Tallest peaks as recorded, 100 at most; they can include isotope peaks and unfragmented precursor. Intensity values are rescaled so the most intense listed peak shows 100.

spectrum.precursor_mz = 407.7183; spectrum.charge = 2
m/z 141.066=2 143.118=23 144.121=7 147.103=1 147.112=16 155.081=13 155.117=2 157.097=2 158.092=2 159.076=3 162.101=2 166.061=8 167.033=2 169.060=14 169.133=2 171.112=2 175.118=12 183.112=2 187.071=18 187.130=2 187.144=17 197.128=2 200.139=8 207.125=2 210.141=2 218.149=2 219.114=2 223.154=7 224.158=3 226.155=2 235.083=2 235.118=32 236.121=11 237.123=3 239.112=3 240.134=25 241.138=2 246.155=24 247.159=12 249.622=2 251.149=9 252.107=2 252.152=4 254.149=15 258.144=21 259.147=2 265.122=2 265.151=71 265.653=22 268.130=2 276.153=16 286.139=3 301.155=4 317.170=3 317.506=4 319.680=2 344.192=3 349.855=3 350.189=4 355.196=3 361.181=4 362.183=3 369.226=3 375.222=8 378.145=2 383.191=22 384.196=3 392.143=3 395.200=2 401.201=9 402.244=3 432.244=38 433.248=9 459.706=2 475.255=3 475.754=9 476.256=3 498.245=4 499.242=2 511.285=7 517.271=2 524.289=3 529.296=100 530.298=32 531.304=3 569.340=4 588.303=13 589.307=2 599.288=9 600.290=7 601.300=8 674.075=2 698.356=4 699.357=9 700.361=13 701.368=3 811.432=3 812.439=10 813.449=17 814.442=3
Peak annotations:
  147.112 y(1)
  155.081 PG internal
  157.097 GV internal
  159.076 a(2)
  169.060 b(2)-H2O
  169.133 VP-CO internal
  187.071 b(2)
  197.128 VP internal
  254.149 GVP internal
  258.144 a(3)
  259.147 a(3) isotope
  265.151 y(5)^2
  265.653 y(5)^2 isotope
  268.130 b(3)-H2O
  276.153 y(2)
  286.139 b(3)
  355.196 a(4)
  375.222 y(3)
  383.191 b(4)
  384.196 b(4) isotope
  432.244 y(4)
  433.248 y(4) isotope
  511.285 y(5)-H2O
  529.296 y(5)
  530.298 y(5) isotope
  531.304 y(5) 2nd isotope
Match: EGVPGVEK
Chance of being right: 99%
Formula: C35H59N9O13
Calculated monoisotopic mass: 813.4232 Da
Bond coverage: 6 of 7
Protein match: AP-3 complex subunit delta-1 (Ap3d1, F7F0K5)
Order not shown by the fragments: E1-G2

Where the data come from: Sample organism: Rattus norvegicus. The enzyme used for digestion was trypsin. Spectra were acquired by HCD fragmentation; the instrument was Q Exactive.